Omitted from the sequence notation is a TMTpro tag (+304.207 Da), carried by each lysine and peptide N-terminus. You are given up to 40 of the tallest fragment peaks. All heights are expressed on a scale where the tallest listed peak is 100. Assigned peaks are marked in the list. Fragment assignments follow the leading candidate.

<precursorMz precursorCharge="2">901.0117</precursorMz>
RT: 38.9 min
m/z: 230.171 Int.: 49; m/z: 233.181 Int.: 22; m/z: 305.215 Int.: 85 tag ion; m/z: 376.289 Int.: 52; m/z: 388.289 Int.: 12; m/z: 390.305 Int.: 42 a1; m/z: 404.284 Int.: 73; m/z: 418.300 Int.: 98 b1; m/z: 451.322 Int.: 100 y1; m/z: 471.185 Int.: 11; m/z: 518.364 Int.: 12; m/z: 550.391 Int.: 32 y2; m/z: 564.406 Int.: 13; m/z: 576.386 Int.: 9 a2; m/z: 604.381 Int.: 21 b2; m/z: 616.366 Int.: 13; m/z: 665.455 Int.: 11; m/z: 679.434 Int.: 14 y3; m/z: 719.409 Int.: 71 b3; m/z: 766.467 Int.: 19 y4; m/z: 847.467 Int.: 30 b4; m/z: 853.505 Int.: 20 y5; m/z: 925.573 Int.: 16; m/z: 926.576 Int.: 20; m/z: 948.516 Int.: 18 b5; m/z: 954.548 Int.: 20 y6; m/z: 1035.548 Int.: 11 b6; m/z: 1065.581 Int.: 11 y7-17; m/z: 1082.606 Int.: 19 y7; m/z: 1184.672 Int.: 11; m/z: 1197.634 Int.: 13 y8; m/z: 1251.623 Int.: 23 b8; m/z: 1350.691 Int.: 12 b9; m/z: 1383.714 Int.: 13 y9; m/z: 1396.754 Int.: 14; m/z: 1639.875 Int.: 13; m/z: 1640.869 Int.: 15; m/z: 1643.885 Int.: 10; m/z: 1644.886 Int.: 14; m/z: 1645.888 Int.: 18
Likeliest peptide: LWDQTSSEVK [high, 99%]
Mods: only the fixed ones
Elemental formula: C68[13C]14H131N15[15N]4O25
Monoisotopic mass: 1799.9915 Da
Intensity explained: 63%
Protein: Retinol dehydrogenase 7 (Rdh7, O88451)
Residues: 225-234
Neutral mass: 1800.009 Da
Residues whose order the peaks leave open: none

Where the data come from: Derived from Mus musculus. Sample conditions: run type: fraction series; material: liver; fraction: 48. Proteins were digested with trypsin. Fragment spectra were generated by HCD and measured on Orbitrap Exploris 480.